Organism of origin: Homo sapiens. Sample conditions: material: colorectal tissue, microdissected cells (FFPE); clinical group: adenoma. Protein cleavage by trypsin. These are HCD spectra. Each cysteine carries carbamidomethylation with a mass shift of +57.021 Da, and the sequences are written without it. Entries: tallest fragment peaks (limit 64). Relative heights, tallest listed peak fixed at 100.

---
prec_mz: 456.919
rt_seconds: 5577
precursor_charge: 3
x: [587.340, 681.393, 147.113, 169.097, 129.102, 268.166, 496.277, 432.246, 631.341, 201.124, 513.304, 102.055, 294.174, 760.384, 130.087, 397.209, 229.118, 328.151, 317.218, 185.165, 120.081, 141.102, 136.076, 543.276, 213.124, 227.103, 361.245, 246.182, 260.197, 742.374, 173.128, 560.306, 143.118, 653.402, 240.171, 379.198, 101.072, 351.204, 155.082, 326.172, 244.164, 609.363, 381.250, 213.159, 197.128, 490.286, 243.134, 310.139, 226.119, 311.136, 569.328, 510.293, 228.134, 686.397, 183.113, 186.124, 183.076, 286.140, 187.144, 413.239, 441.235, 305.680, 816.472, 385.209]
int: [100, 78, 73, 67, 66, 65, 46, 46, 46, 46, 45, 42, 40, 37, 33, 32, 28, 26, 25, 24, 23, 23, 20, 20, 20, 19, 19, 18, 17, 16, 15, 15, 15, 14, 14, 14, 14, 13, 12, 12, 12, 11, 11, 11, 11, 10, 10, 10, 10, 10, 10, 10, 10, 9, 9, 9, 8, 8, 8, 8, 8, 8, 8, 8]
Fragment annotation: y1 147.113 | y2 246.182 | y3 317.218 | y4 432.246 | y5 560.306 | y6 631.341 | y7 760.384 | b2 229.118 | b3 326.172 | b4 397.209 | b5 496.277 | b6 609.363 | y1-H2O 129.102 | y1-NH3 130.087 | y5-NH3 543.276 | y7-H2O 742.374 | b4-H2O 379.198 | a2 201.124 | PAV internal 268.166 | N[+0.9840]AV internal 286.140 | PAVI internal 381.250 | AVIE internal 413.239 | PAVIE internal 510.293 | Imm-Q 101.072 | Imm-E 102.055
Sequence: VEPAVIEAQN[+0.9840]AVK - near certain
Modifications: deamidation on N10
Elemental formula: C60H101N15O21
Calculated monoisotopic mass: 1367.7296 Da
Share of listed intensity explained: 49%
Protein's organism: Homo sapiens
Order not fixed by the main ion series: V1-E2